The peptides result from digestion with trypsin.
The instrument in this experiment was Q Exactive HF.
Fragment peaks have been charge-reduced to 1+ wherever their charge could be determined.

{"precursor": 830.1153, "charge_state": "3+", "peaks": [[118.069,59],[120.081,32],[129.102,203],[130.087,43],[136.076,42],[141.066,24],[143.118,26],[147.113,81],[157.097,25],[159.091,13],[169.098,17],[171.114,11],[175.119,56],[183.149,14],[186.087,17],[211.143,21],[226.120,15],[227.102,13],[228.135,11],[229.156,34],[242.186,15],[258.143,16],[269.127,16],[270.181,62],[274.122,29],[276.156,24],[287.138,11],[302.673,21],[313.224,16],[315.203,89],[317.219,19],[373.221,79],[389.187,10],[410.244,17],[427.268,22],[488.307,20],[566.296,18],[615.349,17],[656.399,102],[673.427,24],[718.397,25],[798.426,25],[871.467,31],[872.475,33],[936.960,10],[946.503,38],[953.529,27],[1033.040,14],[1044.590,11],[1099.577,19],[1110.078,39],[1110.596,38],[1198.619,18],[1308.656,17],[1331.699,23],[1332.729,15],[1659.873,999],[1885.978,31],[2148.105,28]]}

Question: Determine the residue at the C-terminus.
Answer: Lysine, symbol K.

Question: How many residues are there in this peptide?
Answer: Length: 23 residues.

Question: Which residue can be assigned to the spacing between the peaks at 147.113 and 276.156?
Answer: Observed 129.043, residue mass 129.043, matched to glutamate (E).

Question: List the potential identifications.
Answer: VGIANQTTMLKGETEEIGKLVEK [high, 99%]

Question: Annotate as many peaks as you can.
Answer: a2 = 129.102, y1-NH3 = 130.087, y1 = 147.113, b2 = 157.097, a3 = 242.186, y2-H2O = 258.143, b3 = 270.181, y2 = 276.156, y4 = 488.307, b6-NH3 = 566.296, y6-NH3 = 656.399, y6 = 673.427, b18 2+ = 936.960, y17 2+ = 953.529, y9 = 1044.590, y20 2+ = 1110.078, y12 = 1331.699, y19 = 2148.105

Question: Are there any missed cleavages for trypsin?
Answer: Missed after K11 and K19; count 2.